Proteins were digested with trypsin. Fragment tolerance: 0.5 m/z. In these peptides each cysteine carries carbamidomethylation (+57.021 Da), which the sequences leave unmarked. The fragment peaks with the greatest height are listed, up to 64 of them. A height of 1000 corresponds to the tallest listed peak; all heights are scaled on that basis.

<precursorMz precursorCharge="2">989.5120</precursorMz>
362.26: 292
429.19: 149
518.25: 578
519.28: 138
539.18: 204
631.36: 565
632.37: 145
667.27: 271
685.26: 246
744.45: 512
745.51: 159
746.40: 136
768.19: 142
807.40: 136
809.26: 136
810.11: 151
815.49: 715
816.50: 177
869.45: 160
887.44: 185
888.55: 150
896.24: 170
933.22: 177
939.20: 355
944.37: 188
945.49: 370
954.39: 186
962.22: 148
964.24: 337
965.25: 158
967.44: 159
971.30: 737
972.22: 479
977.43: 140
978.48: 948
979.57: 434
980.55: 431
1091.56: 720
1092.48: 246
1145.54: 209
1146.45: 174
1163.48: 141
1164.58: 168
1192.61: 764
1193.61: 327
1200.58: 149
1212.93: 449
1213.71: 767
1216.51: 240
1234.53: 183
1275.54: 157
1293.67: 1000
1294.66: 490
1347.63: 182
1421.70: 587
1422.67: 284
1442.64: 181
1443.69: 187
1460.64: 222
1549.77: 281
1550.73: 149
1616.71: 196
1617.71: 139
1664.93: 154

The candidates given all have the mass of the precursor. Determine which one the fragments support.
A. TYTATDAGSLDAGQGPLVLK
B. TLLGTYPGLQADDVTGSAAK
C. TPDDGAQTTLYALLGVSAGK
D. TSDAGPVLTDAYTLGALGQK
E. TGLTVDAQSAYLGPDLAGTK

Final answer: C, TPDDGAQTTLYALLGVSAGK. Matched ions (b and y): 2 for A, 2 for B, 21 for C, 1 for D and 4 for E.

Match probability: 99%
Fragment assignments:
mz,ion
362.26,y4
429.19,b4
518.25,y6
519.28,y6+i
539.18,b6-H2O
631.36,y7
632.37,y7+i
667.27,b7-H2O
685.26,b7
744.45,y8
745.51,y8+i
768.19,b8-H2O
815.49,y9
816.50,y9+i
869.45,b9-H2O
887.44,b9
939.20,y19²⁺
978.48,y10
979.57,y10+i
1091.56,y11
1092.48,y11+i
1145.54,b11-H2O
1163.48,b11
1192.61,y12
1193.61,y12+i
1216.51,b12-H2O
1234.53,b12
1293.67,y13
1294.66,y13+i
1347.63,b13
1421.70,y14
1422.67,y14+i
1442.64,b14-H2O
1443.69,b14-NH3
1460.64,b14
1549.77,y16
1550.73,y16+i
1616.71,b16
1617.71,b16+i
1664.93,y17